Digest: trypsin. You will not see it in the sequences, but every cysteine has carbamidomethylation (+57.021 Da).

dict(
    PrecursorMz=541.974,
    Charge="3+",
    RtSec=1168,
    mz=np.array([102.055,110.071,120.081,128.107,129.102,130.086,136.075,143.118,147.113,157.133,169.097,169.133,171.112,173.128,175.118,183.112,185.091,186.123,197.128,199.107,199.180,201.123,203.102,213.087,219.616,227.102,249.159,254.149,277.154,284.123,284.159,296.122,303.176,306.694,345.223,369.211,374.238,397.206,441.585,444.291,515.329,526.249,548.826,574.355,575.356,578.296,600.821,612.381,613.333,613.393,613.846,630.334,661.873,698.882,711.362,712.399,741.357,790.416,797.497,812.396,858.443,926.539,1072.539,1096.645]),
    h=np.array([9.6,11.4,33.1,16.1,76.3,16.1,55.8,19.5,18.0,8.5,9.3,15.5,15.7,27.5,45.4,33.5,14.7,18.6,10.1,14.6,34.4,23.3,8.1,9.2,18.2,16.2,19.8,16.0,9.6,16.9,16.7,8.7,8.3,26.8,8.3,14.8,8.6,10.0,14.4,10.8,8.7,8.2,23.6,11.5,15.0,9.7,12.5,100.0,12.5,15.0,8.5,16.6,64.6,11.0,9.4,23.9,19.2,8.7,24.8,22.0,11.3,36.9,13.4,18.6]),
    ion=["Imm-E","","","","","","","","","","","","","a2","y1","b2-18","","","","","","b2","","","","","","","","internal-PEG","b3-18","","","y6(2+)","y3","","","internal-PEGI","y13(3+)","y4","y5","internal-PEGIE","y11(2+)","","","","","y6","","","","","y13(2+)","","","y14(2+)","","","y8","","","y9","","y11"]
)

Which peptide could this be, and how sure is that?
VTTPEGIEGKPAVVAR
Reliability: confident